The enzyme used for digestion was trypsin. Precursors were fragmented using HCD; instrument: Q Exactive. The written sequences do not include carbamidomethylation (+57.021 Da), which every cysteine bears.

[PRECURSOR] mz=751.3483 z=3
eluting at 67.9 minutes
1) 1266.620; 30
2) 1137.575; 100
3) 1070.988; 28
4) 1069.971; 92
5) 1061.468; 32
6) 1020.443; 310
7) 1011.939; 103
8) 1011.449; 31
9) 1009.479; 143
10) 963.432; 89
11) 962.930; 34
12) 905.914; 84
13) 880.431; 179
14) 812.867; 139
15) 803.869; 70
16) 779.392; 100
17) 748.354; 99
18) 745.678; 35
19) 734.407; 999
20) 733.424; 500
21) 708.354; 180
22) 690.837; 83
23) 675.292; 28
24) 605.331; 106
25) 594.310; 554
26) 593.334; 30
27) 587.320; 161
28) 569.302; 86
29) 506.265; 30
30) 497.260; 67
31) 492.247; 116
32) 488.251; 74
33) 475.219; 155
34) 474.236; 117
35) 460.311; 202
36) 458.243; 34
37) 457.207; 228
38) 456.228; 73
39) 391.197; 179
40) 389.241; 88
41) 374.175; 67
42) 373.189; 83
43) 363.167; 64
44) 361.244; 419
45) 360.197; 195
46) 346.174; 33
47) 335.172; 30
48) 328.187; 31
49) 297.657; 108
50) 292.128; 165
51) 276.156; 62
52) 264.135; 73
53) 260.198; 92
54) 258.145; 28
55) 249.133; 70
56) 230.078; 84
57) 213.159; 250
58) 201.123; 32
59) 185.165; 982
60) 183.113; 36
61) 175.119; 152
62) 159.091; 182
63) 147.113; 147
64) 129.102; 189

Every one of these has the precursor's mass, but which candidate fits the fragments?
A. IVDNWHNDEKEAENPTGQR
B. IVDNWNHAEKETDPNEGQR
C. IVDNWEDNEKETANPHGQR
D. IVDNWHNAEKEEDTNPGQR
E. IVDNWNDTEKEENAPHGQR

C

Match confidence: 99%
Marked peaks: 159.091 is immonium W; 175.119 is y1; 185.165 is a2; 213.159 is b2; 230.078 is int. DN; 249.133 is y4²⁺; 258.145 is int. EK; 297.657 is y5²⁺; 328.187 is b3; 360.197 is y3; 497.260 is y4; 594.310 is y5; 690.837 is y12²⁺; 708.354 is y6; 745.678 is parent-NH3³⁺; 748.354 is y13²⁺; 779.392 is y7; 803.869 is y14-H2O²⁺; 812.867 is y14²⁺; 880.431 is y8; 905.914 is y15²⁺; 962.930 is y16²⁺; 1009.479 is y9; 1011.449 is y17-H2O²⁺; 1011.939 is y17-NH3²⁺; 1020.443 is y17²⁺; 1061.468 is y18-NH3²⁺; 1069.971 is y18²⁺; 1137.575 is y10; 1266.620 is y11